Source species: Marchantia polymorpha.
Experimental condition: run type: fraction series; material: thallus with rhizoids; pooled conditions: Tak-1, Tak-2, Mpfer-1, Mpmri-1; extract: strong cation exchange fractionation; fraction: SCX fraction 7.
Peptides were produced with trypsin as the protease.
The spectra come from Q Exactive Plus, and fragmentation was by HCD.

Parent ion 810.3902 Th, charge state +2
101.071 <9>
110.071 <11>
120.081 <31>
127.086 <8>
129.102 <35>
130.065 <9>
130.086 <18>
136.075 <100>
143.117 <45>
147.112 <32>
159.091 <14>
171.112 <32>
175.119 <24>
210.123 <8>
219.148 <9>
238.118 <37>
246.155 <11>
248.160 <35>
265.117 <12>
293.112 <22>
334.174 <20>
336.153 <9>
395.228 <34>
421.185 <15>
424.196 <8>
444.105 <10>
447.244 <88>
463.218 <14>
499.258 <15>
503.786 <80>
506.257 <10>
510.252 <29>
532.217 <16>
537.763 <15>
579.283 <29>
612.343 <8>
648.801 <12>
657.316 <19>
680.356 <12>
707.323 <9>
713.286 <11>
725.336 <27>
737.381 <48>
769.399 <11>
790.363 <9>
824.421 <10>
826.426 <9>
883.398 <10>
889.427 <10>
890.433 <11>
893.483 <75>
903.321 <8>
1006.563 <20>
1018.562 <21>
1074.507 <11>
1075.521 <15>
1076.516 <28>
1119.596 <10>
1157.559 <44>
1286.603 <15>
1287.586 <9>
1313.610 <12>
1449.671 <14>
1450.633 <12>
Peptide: AVYEC(+47.98)LRGGLDFTK
Certainty: 90%
Elemental formula: C70H110N18O24S | Monoisotopic mass: 1618.7661 Da | Precursor mass error: -0.2 ppm | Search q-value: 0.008 | Precursor neutral mass: 1618.766 Da | Order not fixed by the main ion series: A1-V2, G9-L10
Labelled peaks:
120.081  imm. F
129.102  y1-H2O+
130.086  y1-NH3+
136.075  imm. Y
143.117  a2+
147.112  y1+
171.112  b2+
248.160  y2+
265.117  int. YE-CO
293.112  int. YE
334.174  b3+
395.228  y3+
421.185  int. C(+47.98)LR
444.105  int. YEC(+47.98)
447.244  y8++
463.218  b4+
503.786  y9++
510.252  y4+
579.283  y10++
680.356  y6+
725.336  y12++
737.381  y7+
883.398  b7+
893.483  y8+
1006.563  y9+
1157.559  y10+
1286.603  y11+
1449.671  y12+